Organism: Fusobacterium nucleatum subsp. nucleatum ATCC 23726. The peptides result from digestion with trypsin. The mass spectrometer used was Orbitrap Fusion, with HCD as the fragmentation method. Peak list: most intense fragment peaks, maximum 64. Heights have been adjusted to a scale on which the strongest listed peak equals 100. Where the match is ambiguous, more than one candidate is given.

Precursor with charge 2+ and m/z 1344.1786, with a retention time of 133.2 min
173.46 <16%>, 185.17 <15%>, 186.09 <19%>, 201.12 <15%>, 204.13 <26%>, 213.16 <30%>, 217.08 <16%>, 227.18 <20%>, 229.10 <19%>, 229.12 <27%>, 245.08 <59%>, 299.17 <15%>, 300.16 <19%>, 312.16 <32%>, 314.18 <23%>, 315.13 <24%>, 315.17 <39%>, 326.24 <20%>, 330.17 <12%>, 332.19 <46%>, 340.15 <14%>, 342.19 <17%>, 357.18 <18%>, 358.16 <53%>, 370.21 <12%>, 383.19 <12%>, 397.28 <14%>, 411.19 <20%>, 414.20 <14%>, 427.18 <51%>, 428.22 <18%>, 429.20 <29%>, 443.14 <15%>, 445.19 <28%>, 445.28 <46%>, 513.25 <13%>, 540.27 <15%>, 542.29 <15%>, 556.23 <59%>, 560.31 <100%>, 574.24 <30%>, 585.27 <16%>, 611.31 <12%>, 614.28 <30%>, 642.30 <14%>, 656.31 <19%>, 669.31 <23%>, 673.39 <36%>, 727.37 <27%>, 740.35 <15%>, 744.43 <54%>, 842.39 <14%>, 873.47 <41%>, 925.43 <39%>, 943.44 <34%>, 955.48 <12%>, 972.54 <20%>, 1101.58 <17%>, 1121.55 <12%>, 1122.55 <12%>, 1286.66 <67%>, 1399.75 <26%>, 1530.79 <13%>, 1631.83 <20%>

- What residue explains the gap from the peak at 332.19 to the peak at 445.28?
  The interval measures 113.09 and matches leucine or isoleucine (L/I), residue mass 113.08.

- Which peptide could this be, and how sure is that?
  1) ESIDEIANALTMIGQEVEAIDIQGK (confidence 99%)

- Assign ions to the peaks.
  186.09 [int(AN)], 201.12 [int(SI)], 204.13 [y2], 217.08 [b2], 229.12 [int(ID)], 245.08 [int(DE)], 299.17 [int(IAN)], 300.16 [int(VEA)], 312.16 [b3-H2O], 314.18 [y3-H2O], 315.13 [int(GQE)], 315.17 [y3-NH3], 330.17 [b3], 332.19 [y3], 340.15 [int(IDE-H2O)], 357.18 [int(QEV)], 358.16 [int(IDE)], 370.21 [int(IANA)], 414.20 [int(GQEV)], 427.18 [b4-H2O], 428.22 [int(EIAN)], 429.20 [int(DEIA)], 445.19 [b4], 445.28 [y4], 556.23 [b5-H2O], 560.31 [y5], 574.24 [b5], 669.31 [b6-H2O], 673.39 [y6], 740.35 [b7-H2O], 744.43 [y7], 873.47 [y8], 925.43 [b9-H2O], 943.44 [b9], 972.54 [y9], 1101.58 [y10], 1286.66 [y12], 1399.75 [y13], 1530.79 [y14], 1631.83 [y15]

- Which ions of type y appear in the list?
  y2, y3, y4, y5, y6, y7, y8, y9, y10, y12, y13, y14 and y15.

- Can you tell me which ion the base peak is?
  m/z 560.31 represents y5, namely the last 5 residues (DIQGK), charge 1+.

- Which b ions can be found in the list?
  b2, b3, b4, b5 and b9.